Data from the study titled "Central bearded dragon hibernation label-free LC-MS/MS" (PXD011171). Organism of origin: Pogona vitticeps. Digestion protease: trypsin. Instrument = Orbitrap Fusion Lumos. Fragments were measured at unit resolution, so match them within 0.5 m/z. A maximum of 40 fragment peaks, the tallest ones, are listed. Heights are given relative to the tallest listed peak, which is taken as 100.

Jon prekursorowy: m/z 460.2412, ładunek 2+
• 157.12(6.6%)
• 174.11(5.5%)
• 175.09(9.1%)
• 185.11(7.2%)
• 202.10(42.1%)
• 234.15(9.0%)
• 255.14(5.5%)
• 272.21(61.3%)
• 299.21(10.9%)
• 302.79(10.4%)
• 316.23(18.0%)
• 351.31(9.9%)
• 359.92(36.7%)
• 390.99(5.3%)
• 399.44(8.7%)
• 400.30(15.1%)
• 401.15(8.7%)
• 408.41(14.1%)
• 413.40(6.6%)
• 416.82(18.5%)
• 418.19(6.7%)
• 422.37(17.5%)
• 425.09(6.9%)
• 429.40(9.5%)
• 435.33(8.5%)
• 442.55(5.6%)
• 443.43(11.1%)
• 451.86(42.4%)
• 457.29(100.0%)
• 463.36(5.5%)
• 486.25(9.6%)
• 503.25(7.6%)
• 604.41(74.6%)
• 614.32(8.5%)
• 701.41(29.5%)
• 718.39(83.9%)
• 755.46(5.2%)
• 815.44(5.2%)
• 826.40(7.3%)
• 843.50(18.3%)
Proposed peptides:
  SNNFGKPR, firm, 99%
Chemical formula: C39H62N14O12; Precursor error: +0.7 ppm; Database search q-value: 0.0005; From protein: Myosin-6 (LOC110087834, A0ABM5EJ37); Location: 560-567; Order taken from the database: none
Assigned peaks:
- y1, 175.09
- y2, 272.21
- y3, 400.30
- y4, 457.29
- y5, 604.41
- y5(2+), 302.79
- y6, 718.39
- y6(2+), 359.92
- y7(2+), 416.82
- b2, 202.10
- b3, 316.23
- b4, 463.36
- y1-18, 157.12
- y2-17, 255.14
- y6-17, 701.41
- y7-17, 815.44
- b2-17, 185.11
- b3-17, 299.21
- b5-17, 503.25
- a2, 174.11